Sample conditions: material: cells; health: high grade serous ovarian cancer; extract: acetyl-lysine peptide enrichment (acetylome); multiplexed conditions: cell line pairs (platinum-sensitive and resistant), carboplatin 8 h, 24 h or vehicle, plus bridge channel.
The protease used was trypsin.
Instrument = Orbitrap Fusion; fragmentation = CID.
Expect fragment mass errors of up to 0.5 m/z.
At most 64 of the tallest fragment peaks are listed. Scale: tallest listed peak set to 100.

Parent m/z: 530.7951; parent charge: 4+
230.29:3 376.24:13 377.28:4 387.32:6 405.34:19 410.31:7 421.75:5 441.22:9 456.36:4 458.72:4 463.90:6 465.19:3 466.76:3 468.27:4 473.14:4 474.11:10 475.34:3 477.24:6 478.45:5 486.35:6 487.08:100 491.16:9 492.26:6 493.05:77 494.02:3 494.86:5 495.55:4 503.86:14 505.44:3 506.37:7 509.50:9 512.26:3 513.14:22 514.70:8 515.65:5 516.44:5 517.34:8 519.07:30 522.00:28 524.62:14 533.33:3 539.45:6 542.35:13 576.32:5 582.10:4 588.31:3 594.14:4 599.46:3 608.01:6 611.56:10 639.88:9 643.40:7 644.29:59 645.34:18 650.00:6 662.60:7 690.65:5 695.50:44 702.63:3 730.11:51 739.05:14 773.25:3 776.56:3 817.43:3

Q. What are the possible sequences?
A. (tmt)-EDGLPTGYLFVWHK(tmt), probability 0.99

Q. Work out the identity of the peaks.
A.
- y_1+, 376.24
- y_1+ isotope, 377.28
- b_7-H2O++, 441.22
- b_2+, 474.11
- y_10+++, 493.05
- y_2+ or b_3-H2O+, 513.14
- y_7++, 611.56
- y_8++, 639.88
- b_4+, 644.29
- b_4+ isotope, 645.34
- y_10++, 739.05

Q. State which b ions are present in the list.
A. b2 and b4.

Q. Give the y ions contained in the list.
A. y1, y7, y8 and y10.